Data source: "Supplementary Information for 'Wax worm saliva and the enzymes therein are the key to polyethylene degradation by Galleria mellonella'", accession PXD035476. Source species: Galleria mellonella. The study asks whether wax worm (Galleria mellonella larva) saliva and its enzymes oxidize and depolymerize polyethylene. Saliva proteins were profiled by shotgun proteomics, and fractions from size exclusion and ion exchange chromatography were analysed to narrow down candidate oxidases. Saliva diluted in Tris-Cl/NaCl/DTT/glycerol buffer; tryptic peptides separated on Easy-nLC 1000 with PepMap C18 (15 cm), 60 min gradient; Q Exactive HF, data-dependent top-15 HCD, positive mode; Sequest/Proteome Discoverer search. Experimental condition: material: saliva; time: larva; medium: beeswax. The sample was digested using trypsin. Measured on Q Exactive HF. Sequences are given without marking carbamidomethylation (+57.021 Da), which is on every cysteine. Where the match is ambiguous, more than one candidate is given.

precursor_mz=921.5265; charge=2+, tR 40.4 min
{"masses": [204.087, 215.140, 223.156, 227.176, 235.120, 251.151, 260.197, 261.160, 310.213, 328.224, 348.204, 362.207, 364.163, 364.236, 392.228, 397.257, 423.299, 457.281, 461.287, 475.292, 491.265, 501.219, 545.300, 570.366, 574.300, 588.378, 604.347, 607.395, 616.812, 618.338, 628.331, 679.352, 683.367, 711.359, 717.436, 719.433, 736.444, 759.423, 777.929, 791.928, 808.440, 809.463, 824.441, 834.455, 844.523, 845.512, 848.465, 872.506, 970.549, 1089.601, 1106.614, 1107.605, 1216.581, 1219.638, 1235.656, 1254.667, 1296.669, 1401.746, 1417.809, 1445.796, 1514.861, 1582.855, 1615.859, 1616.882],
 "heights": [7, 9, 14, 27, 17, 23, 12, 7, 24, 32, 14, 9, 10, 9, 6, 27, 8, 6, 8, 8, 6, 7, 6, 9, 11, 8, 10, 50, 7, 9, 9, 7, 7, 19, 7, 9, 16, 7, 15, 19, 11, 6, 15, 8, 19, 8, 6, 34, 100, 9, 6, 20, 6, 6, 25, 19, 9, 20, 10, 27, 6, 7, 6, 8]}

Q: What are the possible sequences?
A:
#1 LLTLFFHPHEPIHIK - 99%

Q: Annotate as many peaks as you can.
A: 215.14 -> internal LT | 223.16 -> internal IH-CO | 227.18 -> b2 | 235.12 -> internal HP | 251.15 -> internal IH | 260.20 -> y2 | 261.16 -> internal LF | 310.21 -> b3-H2O | 328.22 -> b3 | 348.20 -> internal PIH | 362.21 -> internal TLF | 364.16 -> internal PHE | 364.24 -> internal IHI | 397.26 -> y3 | 423.30 -> b4-H2O | 461.29 -> internal PIHI | 475.29 -> internal LTLF | 501.22 -> internal HPHE | 545.30 -> y9-H2O^2 | 570.37 -> b5-H2O | 574.30 -> internal PHEPI | 588.38 -> b5 | 607.40 -> y5 | 618.34 -> b10^2 | 711.36 -> internal PHEPIH | 717.44 -> b6-H2O | 736.44 -> y6 | 791.93 -> b13^2 | 808.44 -> y13^2 | 848.47 -> b14^2 | 872.51 -> b7 | 970.55 -> y8 | 1089.60 -> y9-H2O | 1106.61 -> b9 | 1107.61 -> y9 | 1235.66 -> b10 | 1254.67 -> y10 | 1401.75 -> y11 | 1417.81 -> a12 | 1445.80 -> b12 | 1582.86 -> b13 | 1615.86 -> y13

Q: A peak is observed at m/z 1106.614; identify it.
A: You are looking at b9 at m/z 1106.614, which corresponds to the first 9 residues (LLTLFFHPH), charge 1+.